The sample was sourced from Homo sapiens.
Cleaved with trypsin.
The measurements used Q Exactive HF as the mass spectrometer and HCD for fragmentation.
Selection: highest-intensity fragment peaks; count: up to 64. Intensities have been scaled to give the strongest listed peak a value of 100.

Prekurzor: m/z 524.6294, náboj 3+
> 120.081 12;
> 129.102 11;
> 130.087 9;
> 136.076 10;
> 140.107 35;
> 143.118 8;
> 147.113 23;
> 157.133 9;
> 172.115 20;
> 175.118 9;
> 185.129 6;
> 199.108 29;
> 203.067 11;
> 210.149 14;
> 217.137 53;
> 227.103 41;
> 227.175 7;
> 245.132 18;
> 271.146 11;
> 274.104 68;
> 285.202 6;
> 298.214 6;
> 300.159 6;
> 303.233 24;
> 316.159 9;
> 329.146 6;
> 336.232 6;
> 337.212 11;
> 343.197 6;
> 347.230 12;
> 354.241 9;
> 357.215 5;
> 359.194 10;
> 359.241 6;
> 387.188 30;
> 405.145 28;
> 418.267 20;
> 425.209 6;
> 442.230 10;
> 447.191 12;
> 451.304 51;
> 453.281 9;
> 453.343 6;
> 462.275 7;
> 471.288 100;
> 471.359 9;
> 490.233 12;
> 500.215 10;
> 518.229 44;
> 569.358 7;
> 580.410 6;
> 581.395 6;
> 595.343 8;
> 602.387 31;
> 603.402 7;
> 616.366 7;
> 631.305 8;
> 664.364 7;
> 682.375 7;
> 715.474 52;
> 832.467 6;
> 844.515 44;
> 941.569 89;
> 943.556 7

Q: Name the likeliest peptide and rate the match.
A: MISDAIPELK[+56.0262]ASIK 0.90

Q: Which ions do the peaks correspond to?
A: 129.102 y1-H2O; 130.087 y1-NH3; 147.113 y1; 157.133 internal-AI-CO; 185.129 internal-AI; 199.108 internal-PE-CO; 203.067 internal-SD; 217.137 a2; 227.103 internal-PE; 245.132 b2; 274.104 internal-SDA; 298.214 internal-LK[+56.0262]; 300.159 internal-DAI; 343.197 internal-K[+56.0262]AS; 347.230 y3; 387.188 internal-ISDA; 418.267 y4; 447.191 b4; 471.288 y8++; 490.233 a5; 500.215 b5-H2O; 518.229 b5; 595.343 internal-PELK[+56.0262]A; 602.387 y5; 682.375 internal-PELK[+56.0262]AS; 715.474 y6; 844.515 y7; 941.569 y8

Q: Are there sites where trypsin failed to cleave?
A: No.

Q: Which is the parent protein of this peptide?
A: Malate dehydrogenase, mitochondrial (MDH2, P40926), residues 315 to 328.

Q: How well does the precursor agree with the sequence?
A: m/z calculated: 524.6286. Resulting error: +1.5 ppm.